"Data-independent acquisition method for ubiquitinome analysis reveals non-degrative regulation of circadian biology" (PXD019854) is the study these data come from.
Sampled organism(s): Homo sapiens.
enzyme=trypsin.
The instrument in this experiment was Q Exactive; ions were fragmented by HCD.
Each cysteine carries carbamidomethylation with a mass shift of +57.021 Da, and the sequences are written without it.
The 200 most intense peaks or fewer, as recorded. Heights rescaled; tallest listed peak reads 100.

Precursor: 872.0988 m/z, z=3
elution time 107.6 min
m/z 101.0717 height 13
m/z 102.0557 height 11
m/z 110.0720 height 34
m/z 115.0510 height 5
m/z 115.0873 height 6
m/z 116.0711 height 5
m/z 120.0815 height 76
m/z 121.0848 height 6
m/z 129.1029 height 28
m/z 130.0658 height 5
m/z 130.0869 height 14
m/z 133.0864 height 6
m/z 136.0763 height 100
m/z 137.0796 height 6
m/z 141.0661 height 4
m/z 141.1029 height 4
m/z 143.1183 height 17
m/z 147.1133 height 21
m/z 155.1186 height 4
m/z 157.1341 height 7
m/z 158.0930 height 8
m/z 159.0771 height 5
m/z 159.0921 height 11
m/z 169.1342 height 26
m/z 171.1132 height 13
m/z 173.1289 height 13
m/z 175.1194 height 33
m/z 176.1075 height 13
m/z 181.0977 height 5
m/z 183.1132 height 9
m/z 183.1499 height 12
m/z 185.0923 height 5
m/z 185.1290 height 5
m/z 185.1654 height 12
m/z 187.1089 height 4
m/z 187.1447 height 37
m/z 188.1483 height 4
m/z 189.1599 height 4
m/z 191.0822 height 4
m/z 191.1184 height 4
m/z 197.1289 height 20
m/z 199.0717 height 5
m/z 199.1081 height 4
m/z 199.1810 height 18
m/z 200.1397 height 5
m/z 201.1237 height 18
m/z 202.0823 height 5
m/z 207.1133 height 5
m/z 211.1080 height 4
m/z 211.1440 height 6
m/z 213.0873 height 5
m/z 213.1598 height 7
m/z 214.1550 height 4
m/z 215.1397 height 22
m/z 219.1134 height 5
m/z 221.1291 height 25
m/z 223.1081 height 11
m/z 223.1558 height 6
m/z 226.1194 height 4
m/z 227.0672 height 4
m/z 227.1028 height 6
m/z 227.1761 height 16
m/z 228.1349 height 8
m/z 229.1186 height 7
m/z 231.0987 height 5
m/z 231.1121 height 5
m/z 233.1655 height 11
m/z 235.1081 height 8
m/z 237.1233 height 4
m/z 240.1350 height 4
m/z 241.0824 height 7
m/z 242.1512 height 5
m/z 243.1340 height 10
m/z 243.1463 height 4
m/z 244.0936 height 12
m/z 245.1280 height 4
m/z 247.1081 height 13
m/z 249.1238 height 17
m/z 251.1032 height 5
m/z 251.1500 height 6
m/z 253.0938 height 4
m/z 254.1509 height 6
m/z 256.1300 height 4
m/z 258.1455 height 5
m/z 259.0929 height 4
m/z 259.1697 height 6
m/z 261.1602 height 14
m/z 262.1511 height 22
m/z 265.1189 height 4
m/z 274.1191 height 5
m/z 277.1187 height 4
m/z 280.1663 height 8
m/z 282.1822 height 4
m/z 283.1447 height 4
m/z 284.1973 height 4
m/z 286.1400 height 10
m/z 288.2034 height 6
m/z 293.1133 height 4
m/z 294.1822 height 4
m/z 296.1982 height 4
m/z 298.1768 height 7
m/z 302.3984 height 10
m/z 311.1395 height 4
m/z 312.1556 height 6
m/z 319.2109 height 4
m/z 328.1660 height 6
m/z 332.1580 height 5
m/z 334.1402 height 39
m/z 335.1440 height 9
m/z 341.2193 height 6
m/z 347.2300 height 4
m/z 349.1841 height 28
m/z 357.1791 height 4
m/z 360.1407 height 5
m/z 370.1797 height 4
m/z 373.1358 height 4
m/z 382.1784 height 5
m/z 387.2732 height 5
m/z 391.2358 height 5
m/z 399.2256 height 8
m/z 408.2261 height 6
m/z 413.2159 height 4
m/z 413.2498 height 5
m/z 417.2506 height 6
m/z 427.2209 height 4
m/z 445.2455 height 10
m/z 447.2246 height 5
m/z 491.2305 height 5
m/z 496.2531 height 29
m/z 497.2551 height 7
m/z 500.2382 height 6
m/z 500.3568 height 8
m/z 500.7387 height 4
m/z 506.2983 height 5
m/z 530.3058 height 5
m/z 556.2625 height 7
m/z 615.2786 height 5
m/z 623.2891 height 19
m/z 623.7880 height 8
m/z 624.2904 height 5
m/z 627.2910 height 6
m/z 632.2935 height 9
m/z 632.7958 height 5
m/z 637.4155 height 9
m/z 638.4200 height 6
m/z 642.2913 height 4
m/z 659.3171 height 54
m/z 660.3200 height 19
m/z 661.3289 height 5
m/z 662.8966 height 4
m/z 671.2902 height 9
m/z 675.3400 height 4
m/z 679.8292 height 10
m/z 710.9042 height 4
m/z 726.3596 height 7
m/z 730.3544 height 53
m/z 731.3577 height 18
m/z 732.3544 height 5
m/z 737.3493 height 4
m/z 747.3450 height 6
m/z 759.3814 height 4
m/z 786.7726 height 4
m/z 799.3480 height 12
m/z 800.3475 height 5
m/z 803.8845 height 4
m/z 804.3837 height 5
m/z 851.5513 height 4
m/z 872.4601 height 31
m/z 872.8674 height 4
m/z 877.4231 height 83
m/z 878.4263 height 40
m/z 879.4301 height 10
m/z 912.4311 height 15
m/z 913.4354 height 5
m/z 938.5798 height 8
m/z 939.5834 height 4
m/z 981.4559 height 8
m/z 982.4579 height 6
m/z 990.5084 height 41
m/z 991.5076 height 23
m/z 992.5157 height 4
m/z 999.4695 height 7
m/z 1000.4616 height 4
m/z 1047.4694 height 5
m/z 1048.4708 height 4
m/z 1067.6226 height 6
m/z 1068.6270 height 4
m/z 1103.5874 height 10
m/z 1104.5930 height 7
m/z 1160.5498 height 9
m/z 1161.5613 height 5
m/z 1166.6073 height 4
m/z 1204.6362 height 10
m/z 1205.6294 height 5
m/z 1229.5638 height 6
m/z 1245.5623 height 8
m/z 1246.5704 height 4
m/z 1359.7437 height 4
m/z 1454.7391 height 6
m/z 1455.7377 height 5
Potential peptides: {"FTPVTEEDQISYTLLFAYFSSR": "99%"}
Modified residues: none
Formula: C122H176N26O38
Calculated mass: 2613.2639 Da
Bonds covered: 16 of 21
Protein match: PHD finger protein 3 (PHF3, Q92576)
Residues: 1274-1295
Fragment assignments:
- 101.0717: Q immonium
- 102.0557: E immonium
- 120.0815: F immonium
- 121.0848: F immonium 13C
- 136.0763: Y immonium
- 137.0796: Y immonium 13C
- 158.0930: y1-NH3
- 169.1342: int PV-CO
- 171.1132: int TP-CO
- 173.1289: int VT-CO
- 175.1194: y1
- 181.0977: int TP-H2O
- 183.1132: int VT-H2O
- 187.1447: int TL-CO
- 188.1483: int TL-CO 13C
- 191.1184: int FA-CO
- 197.1289: int PV
- 199.1081: int TP
- 199.1810: int LL-CO
- 201.1237: int VT
- 207.1133: int AY-CO
- 213.0873: int TE-H2O
- 214.1550: int QI-CO
- 215.1397: int TL
- 219.1134: int FA
- 221.1291: a2
- 223.1081: int SY-CO
- 227.1761: int LL
- 231.0987: int TE
- 231.1121: b2-H2O
- 233.1655: int LF-CO
- 235.1081: int AY
- 237.1233: int YT-CO
- 241.0824: int EE-H2O
- 242.1512: int QI
- 244.0936: int DQ
- 245.1280: y2-NH3
- 247.1081: int YT-H2O
- 249.1238: b2
- 251.1032: int SY
- 259.0929: int EE
- 261.1602: int LF
- 262.1511: y2
- 265.1189: int YT
- 280.1663: int TPV-H2O
- 283.1447: int YF-CO
- 298.1768: int TPV
- 311.1395: int YF
- 328.1660: b3-H2O
- 332.1580: y3-NH3
- 349.1841: y3
- 357.1791: int DQI
- 360.1407: int TEE
- 373.1358: int EDQ
- 382.1784: int FAY
- 399.2256: int TPVT
- 417.2506: a4
- 427.2209: int PVTE
- 445.2455: b4
- 496.2531: y4
- 497.2551: y4 13C
- 556.2625: int PVTEE
- 642.2913: y5-NH3
- 659.3171: y5
- 660.3200: y5 13C
- 661.3289: y5 13C2
- 671.2902: int PVTEED
- 675.3400: b6
- 730.3544: y6
- 731.3577: y6 13C
- 732.3544: y6 13C2
- 804.3837: b7
- 877.4231: y7
- 878.4263: y7 13C
- 879.4301: y7 13C2
- 990.5084: y8
- 991.5076: y8 13C
- 992.5157: y8 13C2
- 1047.4694: b9
- 1048.4708: b9 13C
- 1103.5874: y9
- 1104.5930: y9 13C
- 1160.5498: b10
- 1161.5613: b10 13C
- 1204.6362: y10
- 1205.6294: y10 13C
- 1229.5638: b11-H2O
- 1454.7391: y12
- 1455.7377: y12 13C